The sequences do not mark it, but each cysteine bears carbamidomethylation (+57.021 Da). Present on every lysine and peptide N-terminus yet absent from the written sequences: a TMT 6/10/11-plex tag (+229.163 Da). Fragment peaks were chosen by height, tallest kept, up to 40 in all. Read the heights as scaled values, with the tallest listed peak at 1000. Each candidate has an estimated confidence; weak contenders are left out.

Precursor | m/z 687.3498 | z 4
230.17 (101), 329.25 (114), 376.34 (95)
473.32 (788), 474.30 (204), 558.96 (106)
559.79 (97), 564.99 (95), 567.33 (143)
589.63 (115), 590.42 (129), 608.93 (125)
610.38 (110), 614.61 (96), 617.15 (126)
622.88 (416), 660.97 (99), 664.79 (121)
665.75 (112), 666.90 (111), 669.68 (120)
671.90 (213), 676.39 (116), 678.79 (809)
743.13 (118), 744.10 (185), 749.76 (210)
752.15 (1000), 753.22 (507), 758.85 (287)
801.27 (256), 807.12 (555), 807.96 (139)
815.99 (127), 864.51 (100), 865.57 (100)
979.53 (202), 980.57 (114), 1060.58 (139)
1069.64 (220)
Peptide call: VPYYINHQTQTTCWDHPK
Assignment confidence: near certain
Other possibilities: none
Calculated monoisotopic mass: 2745.3739 Da
From protein: Utrophin (UTRN, P46939)
Position in protein: 2827-2844
Organism: Homo sapiens
Precursor neutral mass: 2745.370 Da
Order not fixed by the main ion series: P2-I5, T9-D15
Marked peaks: 752.15 y10++; 473.32 y2+; 807.12 y17+++ or y11-H2O++; 622.88 b8++; 758.85 b16+++; 474.30 y2+ isotope; 979.53 b6+; 815.99 y11++; 329.25 b1+; 980.57 b6+ isotope; 610.38 y3+; 558.96 b7++; 865.57 b5+; 376.34 y1+

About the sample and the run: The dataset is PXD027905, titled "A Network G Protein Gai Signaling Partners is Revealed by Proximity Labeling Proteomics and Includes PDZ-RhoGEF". Organism(s): Homo sapiens. The proteins were cleaved with trypsin. Peptides were fragmented with CID and the spectra were recorded on Orbitrap Fusion. Fragment masses are of low resolution, good to about 0.5 m/z.